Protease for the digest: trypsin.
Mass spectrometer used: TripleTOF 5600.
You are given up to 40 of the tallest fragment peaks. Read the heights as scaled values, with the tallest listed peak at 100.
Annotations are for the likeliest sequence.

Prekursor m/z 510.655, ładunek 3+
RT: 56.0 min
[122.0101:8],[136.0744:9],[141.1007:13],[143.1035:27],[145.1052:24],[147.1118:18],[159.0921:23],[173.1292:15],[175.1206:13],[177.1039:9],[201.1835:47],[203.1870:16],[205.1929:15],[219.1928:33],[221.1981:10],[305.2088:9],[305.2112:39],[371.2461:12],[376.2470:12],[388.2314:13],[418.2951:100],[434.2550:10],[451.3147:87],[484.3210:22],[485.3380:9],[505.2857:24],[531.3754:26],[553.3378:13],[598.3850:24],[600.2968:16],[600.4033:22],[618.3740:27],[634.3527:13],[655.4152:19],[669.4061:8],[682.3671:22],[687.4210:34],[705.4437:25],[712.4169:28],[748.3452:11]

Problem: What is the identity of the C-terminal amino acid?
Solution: Residue: lysine (K).

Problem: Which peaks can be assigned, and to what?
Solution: 451.3147 (y1) | 598.3850 (y2) | 655.4152 (y3) | 712.4169 (y4) | 418.2951 (b1) | 531.3754 (b2) | 705.4437 (b4) | 600.4033 (b3-H2O) | 687.4210 (b4-H2O) | 305.2112 (whole tag)

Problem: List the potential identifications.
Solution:
1. (itraq8)-LLSSLGGFK(itraq8), firm